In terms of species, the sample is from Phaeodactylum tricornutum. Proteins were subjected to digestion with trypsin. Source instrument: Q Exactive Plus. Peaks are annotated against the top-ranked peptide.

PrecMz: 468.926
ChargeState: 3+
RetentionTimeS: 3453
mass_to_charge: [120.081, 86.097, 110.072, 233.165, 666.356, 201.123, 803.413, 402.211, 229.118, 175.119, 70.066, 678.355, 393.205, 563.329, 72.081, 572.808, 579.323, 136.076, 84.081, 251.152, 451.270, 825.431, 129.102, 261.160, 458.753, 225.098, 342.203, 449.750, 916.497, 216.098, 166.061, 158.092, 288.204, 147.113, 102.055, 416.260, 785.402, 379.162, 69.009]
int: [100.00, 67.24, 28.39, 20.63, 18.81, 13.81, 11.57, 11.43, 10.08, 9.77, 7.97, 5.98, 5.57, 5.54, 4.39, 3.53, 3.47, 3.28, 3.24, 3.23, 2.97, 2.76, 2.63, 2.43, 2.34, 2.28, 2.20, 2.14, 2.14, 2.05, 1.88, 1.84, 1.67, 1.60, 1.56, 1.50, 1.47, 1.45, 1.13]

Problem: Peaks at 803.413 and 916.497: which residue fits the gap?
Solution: The two peaks differ by 113.084; this matches leucine or isoleucine (L/I), residue mass 113.084.

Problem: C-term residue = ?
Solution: Arginine, R.

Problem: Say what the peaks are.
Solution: immonium L/I = 86.10 | immonium H = 110.07 | immonium F = 120.08 | immonium Y = 136.08 | y1-NH3 = 158.09 | y1 = 175.12 | int. LD-CO = 201.12 | int. SQ = 216.10 | int. HS = 225.10 | int. LD = 229.12 | a2 = 233.17 | int. LH = 251.15 | b2 = 261.16 | y2 = 288.20 | int. LDL = 342.20 | int. SQY = 379.16 | y6-H2O++ = 393.21 | y6++ = 402.21 | y7-H2O++ = 449.75 | y3 = 451.27 | y7++ = 458.75 | y9++ = 572.81 | y4 = 579.32 | y5 = 666.36 | y6-H2O = 785.40 | y6 = 803.41 | y7 = 916.50

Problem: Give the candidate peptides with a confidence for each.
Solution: FLDLLHSQYLR - high

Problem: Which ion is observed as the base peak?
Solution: It is immonium F at m/z 120.081: the immonium ion of phenylalanine.

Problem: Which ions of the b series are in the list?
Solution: b2.

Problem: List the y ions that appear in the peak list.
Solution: y1, y2, y3, y4, y5, y6, y7 and y9.

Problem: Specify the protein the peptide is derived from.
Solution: Uncharacterized protein (PHATRDRAFT_46257, B7G0L8), residues 220 to 230.